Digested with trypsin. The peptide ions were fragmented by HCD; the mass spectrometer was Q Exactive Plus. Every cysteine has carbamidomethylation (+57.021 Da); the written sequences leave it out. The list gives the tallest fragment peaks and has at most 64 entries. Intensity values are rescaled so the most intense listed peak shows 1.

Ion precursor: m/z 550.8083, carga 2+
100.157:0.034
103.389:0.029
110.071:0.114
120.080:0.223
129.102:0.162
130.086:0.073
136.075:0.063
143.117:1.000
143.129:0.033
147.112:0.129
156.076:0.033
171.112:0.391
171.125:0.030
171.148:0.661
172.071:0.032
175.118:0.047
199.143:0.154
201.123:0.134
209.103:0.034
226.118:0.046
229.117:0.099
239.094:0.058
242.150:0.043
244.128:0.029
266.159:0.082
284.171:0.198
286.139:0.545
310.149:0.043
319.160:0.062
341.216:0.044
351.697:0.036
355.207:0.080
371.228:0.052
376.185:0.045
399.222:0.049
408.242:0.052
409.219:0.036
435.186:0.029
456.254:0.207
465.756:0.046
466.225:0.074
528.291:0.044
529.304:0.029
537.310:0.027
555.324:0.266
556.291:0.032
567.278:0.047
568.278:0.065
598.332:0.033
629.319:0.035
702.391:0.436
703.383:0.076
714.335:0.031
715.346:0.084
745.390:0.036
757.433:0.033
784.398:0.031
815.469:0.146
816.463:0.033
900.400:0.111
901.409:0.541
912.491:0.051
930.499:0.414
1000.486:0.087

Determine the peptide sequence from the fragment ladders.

The precursor ion at m/z 550.8083 carries charge 2+, so its neutral mass is 1099.602 Da.

With water plus a proton (19.018) as the starting point, the y ladder from the C-terminus reads:
y1 147.112: +128.094 = K
y2 284.171: +137.059 = H
y3 355.207: +71.036 = A
y4 456.254: +101.047 = T
y5 555.324: +99.070 = V
y6 702.391: +147.067 = F
y7 815.469: +113.078 = L/I
y8 930.499: +115.030 = D
MH+ exceeds the last y ion by 170.11, corresponding to perhaps A + V, or G + L/I (order unknown)

With a proton (1.007) as the starting point, the b ladder from the N-terminus reads:
b2 171.112: +170.105 = perhaps A + V, or G + L/I (order unknown)
b3 286.139: +115.027 = D
b4 399.222: +113.083 = L/I

These steps get as far as <gap 170.105>DLFVTAHK, leaving the gaps open. Read L as L or I.

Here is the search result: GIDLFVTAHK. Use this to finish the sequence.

The gap of 170.105 is GI, calculated 170.106.
Its calculated mass is 1099.603 Da, and the precursor gives 1099.602.

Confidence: high, 99%
Ion assignments: 147.112 is y1+ | 284.171 is y2+ | 355.207 is y3+ | 456.254 is y4+ | 555.324 is y5+ | 702.391 is y6+ | 351.697 is y6++ | 815.469 is y7+ | 408.242 is y7++ | 930.499 is y8+ | 465.756 is y8++ | 171.112 is b2+ | 286.139 is b3+ | 399.222 is b4+ | 129.102 is y1-H2O+ | 130.086 is y1-NH3+ | 266.159 is y2-H2O+ | 537.310 is y5-H2O+ | 912.491 is y8-H2O+ | 143.117 is a2+ | 371.228 is a4+ | 201.123 is VT internal | 209.103 is AH internal | 229.117 is ID internal | 310.149 is TAH internal | 376.185 is DLF internal | 409.219 is VTAH internal | 110.071 is imm(H) | 120.080 is imm(F)
Further peaks fit a co-eluting peptide: VVGEFTFGDK/2 at m/z 549.78, with 199.143 is b2+ | 319.160 is y3+ | 466.225 is y4+ | 567.278 is y5+ | 900.400 is y8+